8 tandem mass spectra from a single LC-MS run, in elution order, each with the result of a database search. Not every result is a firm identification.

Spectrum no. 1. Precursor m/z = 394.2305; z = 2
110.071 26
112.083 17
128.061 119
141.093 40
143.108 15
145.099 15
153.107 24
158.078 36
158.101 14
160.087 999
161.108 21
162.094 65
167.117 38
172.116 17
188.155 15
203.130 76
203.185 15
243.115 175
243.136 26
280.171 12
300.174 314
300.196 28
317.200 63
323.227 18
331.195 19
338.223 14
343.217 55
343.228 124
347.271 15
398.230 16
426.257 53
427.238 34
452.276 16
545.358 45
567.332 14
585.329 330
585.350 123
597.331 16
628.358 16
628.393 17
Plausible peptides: unassigned

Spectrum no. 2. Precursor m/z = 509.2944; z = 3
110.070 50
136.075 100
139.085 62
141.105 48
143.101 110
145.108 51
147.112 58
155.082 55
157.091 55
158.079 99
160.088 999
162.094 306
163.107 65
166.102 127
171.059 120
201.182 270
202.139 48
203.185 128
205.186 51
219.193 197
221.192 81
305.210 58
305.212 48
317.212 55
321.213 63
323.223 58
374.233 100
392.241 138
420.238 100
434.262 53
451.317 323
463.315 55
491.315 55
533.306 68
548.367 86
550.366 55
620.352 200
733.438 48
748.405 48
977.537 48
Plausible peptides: unidentified

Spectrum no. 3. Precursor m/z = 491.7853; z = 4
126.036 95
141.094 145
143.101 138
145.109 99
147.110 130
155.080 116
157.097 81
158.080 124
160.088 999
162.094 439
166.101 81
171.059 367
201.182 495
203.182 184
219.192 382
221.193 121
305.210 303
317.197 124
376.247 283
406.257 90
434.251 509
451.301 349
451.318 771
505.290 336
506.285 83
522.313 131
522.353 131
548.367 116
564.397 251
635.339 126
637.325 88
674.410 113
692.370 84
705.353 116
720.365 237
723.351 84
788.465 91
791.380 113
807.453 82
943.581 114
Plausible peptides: no reliable match

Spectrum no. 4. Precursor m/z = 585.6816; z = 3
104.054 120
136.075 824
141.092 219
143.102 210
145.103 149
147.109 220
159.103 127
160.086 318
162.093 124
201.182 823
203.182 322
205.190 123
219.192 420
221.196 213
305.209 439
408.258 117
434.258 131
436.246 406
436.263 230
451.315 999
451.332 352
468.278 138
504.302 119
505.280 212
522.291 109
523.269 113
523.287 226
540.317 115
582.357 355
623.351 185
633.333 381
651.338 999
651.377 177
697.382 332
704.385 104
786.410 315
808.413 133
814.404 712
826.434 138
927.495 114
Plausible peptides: no reliable match

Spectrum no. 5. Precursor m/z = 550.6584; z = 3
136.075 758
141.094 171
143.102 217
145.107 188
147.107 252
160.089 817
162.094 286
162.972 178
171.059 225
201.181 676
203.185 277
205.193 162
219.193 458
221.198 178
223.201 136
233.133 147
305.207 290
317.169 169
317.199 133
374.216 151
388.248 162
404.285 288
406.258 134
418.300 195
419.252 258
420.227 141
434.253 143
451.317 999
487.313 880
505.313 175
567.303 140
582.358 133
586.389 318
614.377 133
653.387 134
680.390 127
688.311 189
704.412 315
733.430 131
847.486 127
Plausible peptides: {"[+304.2054]-VIEGSFVYK[+304.2054]": "40%"}
Identified fragments: y1 at 451.317, y2 at 614.377, y7^2 at 567.303, b1 at 404.285, immonium Y at 136.075

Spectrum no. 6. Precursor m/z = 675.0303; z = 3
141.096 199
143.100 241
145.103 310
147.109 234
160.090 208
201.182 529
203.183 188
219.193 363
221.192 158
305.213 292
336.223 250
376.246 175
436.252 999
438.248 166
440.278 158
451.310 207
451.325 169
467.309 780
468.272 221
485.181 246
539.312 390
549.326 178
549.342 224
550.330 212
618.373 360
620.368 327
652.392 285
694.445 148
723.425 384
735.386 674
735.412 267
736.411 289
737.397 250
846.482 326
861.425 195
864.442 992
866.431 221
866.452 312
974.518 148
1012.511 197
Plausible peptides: unassigned

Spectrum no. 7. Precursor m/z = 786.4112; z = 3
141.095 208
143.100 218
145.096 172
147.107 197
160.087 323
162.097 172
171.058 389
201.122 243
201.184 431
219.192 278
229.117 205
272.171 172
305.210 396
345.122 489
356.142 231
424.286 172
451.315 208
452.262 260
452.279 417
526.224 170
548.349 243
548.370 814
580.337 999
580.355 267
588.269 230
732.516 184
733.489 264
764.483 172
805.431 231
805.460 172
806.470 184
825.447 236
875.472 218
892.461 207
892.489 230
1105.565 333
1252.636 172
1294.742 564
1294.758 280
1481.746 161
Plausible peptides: unknown

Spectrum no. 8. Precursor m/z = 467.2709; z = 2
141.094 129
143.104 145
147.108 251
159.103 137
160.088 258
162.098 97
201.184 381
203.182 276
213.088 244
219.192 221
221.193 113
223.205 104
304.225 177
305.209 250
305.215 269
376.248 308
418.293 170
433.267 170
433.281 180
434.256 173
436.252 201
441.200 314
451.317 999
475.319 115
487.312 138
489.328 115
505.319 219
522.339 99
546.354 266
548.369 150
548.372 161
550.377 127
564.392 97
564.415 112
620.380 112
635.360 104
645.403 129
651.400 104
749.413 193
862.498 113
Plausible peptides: no reliable match

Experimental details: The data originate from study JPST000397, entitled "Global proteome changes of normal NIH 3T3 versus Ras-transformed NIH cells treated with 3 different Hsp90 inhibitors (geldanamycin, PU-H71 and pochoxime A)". Biological source: Mus musculus. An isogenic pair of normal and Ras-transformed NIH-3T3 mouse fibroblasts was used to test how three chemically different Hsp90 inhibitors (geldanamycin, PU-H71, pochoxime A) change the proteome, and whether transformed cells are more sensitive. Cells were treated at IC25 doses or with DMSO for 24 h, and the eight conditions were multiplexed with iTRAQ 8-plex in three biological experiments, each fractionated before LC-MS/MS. Experimental condition: material: cultured fibroblast cells; time: 24 h treatment; medium: DMEM with 10% fetal bovine serum; mixed in run: normal NIH-3T3 and Ras-transformed NIH-3T3 cells treated with vehicle (DMSO), geldanamycin, PU-H71 or pochoxime A. The proteins underwent trypsin digestion. Acquired on TripleTOF 5600.